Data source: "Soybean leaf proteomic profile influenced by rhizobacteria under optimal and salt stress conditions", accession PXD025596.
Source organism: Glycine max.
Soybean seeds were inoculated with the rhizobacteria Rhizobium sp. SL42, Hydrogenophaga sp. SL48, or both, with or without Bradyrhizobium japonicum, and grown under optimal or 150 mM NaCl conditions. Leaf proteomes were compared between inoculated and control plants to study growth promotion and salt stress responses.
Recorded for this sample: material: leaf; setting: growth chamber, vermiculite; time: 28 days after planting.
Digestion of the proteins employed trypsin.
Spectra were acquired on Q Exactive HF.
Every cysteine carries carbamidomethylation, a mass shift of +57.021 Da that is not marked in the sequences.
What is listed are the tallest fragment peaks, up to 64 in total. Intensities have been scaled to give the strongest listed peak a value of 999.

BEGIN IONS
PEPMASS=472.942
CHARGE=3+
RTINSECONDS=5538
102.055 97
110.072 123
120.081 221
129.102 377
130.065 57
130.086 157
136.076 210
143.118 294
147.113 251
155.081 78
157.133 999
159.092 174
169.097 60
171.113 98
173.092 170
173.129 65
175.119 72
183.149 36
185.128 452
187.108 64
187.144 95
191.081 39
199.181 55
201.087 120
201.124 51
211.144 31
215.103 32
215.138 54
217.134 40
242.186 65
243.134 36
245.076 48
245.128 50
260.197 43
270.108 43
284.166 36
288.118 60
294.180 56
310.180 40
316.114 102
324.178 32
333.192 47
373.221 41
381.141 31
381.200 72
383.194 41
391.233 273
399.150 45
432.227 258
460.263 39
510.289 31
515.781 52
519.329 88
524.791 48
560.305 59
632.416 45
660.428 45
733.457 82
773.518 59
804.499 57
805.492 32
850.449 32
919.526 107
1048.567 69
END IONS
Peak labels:
* 157.133 = a2
* 185.128 = b2
* 129.102 = y1-H2O
* 391.233 = y3
* 147.113 = y1
* 120.081 = imm(F)
* 173.092 = internal-AT
* 130.086 = y1-NH3
* 201.087 = internal-AE
* 919.526 = y8
* 316.114 = internal-AED
* 102.055 = imm(E)
* 187.144 = internal-TL-CO
* 519.329 = y4
* 733.457 = y6
* 155.081 = internal-AT-H2O
* 1048.567 = y9
* 242.186 = internal-LK
* 288.118 = internal-DAT
* 560.305 = y10^2
* 804.499 = y7
* 294.180 = y2
* 215.138 = internal-TL
* 515.781 = y9-H2O^2
* 245.128 = internal-PF
* 245.076 = internal-ED
* 524.791 = y9^2
* 632.416 = y5
* 270.108 = internal-DAT-H2O
* 373.221 = y3-H2O
* 217.134 = internal-PF-CO
* 460.263 = y8^2
Best candidate: ALLAEDATLKPFK
Reliability: secure
PTMs: none | Calculated monoisotopic mass: 1415.8024 Da | Bond coverage: 11 of 12 | Order not fixed by the main ion series: A1-L2